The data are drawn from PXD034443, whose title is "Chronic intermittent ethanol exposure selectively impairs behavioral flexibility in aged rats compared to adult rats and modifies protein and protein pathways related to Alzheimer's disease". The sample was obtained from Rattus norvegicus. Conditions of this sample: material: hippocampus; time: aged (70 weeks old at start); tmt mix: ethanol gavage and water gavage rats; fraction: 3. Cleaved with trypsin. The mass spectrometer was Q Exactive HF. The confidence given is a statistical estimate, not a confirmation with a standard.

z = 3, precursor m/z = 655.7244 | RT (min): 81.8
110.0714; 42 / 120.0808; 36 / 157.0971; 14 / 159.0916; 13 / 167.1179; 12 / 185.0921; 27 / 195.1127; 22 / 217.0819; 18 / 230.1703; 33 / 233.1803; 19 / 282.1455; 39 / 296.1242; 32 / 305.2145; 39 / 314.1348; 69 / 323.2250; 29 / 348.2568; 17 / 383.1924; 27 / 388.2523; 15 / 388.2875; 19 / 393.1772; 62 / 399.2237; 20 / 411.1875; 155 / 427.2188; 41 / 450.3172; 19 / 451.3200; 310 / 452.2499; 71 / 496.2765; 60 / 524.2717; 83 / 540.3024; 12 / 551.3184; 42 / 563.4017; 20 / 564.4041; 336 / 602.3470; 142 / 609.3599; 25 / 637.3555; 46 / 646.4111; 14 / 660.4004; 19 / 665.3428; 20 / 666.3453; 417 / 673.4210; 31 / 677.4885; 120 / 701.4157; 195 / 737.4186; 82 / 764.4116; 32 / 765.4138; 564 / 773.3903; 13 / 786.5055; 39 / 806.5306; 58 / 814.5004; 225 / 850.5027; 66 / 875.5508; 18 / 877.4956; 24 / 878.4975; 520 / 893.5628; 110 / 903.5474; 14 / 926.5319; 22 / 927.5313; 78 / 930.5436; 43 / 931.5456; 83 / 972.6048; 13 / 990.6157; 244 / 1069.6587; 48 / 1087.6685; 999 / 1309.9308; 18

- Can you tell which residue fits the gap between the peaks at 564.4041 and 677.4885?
  Gap 113.0844: leucine or isoleucine (L/I), residue mass 113.0841.

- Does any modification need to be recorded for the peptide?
  Yes. Reportable: a TMTpro tag on the N-terminus, oxidation on M1 and a TMTpro tag on K12.

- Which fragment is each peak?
  157.0971	internal-PS-CO
167.1179	internal-PP-CO
185.0921	internal-PS
195.1127	internal-PP
217.0819	internal-SE
282.1455	internal-PPS
296.1242	internal-PSE-H2O
305.2145	cleaved tag
314.1348	internal-PSE
411.1875	internal-PPSE
427.2188	internal-PSEI
451.3200	y1
452.2499	b1
524.2717	internal-PPSEI
540.3024	internal-PSEIL
551.3184	b2
564.4041	y2
602.3470	b3-CH4SO
637.3555	internal-PPSEIL
666.3453	b3
677.4885	y3
701.4157	b4-CH4SO
737.4186	a4
765.4138	b4
806.5306	y4
814.5004	b5-CH4SO
850.5027	a5
875.5508	y5-H2O
878.4975	b5
893.5628	y5
972.6048	y6-H2O
990.6157	y6
1069.6587	y7-H2O
1087.6685	y7

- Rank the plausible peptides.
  {"[TMTpro]-M[Oxidation]VDVIPPSEILK[TMTpro]": "99%"}

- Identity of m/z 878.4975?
  The signal at m/z 878.4975 is annotated b5: the first 5 residues (MVDVI), charge 1+.

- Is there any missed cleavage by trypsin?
  No.

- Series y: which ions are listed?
  y1, y2, y3, y4, y5, y6 and y7.

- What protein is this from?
  Mitochondrial proton/calcium exchanger protein (Letm1, Q5XIN6), residues 514 to 525.